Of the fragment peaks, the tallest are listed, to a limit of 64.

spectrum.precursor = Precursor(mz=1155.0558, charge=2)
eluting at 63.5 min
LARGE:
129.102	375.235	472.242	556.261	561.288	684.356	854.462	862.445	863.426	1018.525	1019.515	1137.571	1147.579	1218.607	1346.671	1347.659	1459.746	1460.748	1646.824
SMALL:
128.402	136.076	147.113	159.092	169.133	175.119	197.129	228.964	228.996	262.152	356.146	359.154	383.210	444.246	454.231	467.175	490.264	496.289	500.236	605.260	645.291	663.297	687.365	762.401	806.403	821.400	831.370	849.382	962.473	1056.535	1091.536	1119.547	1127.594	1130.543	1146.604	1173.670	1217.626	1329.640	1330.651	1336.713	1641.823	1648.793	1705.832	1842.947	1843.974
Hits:
- YTDSPVWIEAQGVGSGTAN(+0.98)LSR, probability 0.99
Modifications: deamidation on N19; Chemical formula: C100H153N27O36; Calculated monoisotopic mass: 2308.0972 Da; Residues the ladder does not order: Y1-S4, P5-V6, G12-V13, S15-A18
Annotation: imm(Y) = 136.076, imm(W) = 159.092, internal PV-CO = 169.133, y1 = 175.119, internal PV = 197.129, y2 = 262.152, y3 = 375.235, internal PVW = 383.210, b4 = 467.175, y4 = 490.264, b6-H2O = 645.291, b6 = 663.297, y8 = 806.403, b7-H2O = 831.370, b7 = 849.382, y9 = 863.426, b8 = 962.473, y11 = 1019.515, y12-NH3 = 1130.543, y12 = 1147.579, y13 = 1218.607, y14-H2O = 1329.640, y14-H2O iso1 = 1330.651, y14 = 1347.659, y15 = 1460.748, y16 = 1646.824, y18 = 1842.947

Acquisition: Experimental condition: organism: Metallosphaera javensis; material: whole cells; treatment: none (host monoculture). The digestion used trypsin. MS/MS on Orbitrap Exploris 480, fragmentation by HCD.